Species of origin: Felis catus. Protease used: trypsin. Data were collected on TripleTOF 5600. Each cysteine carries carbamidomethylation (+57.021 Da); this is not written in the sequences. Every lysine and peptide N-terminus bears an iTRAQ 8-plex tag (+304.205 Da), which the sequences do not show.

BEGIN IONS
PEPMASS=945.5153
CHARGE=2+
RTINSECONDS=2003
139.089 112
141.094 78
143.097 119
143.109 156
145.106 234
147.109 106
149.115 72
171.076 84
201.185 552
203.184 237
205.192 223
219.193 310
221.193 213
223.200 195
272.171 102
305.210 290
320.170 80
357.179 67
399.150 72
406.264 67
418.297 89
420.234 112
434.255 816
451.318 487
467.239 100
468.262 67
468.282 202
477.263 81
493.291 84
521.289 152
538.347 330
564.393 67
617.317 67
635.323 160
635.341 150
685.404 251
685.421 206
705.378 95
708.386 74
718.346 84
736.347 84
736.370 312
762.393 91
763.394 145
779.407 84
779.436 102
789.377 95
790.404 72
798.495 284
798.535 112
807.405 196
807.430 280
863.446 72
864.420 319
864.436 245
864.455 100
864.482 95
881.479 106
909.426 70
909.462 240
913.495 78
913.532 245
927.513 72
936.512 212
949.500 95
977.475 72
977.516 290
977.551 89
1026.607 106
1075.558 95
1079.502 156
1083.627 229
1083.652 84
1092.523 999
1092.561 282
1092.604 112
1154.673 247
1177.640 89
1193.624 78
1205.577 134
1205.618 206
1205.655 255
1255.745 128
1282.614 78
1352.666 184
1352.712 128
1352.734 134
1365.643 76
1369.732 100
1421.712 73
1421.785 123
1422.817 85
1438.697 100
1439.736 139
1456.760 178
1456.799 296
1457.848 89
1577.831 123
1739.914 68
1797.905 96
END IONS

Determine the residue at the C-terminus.
Residue: lysine (K).

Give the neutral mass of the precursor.
With 1.00728 as the proton mass, (m/z − 1.00728) × 2 = 1889.016 Da.

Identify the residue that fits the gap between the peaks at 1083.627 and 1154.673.
Between the peaks lies a gap of 71.046, matching alanine (A), for which the residue mass is 71.037.

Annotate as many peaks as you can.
{"451.318": "y1 +K", "538.347": "y2 +S", "685.421": "y3 +F", "798.495": "y4 +I", "913.532": "y5 +D", "1026.607": "y6 +I", "1083.627": "y7 +G", "1154.673": "y8 +A", "1255.745": "y9 +T", "1456.799": "y11 +SN", "434.255": "b1 +E", "521.289": "b2 +S", "635.323": "b3 +N", "736.370": "b4 +T", "807.405": "b5 +A", "864.436": "b6 +G", "977.516": "b7 +I", "1092.561": "b8 +D", "1205.618": "b9 +I", "1352.712": "b10 +F", "1439.736": "b11 +S", "1352.734": "y10-NH3", "617.317": "b3-H2O", "790.404": "b5-NH3", "1421.712": "b11-H2O", "406.264": "a1", "493.291": "a2", "708.386": "a4", "1177.640": "a9", "936.512": "precursor-H2O 2+", "357.179": "AGID internal", "305.210": "cleaved tag"}

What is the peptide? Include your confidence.
ESNTAGIDIFSK
Match confidence: 99%

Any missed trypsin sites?
No, none.

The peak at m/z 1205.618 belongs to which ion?
m/z 1205.618, ion b9, the first 9 residues (ESNTAGIDI), charge 1+.

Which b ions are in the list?
b1, b2, b3, b4, b5, b6, b7, b8, b9, b10 and b11.

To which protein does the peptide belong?
Chloride intracellular channel protein (CLIC5, A0ABI7Z8C3), residues 296 to 307.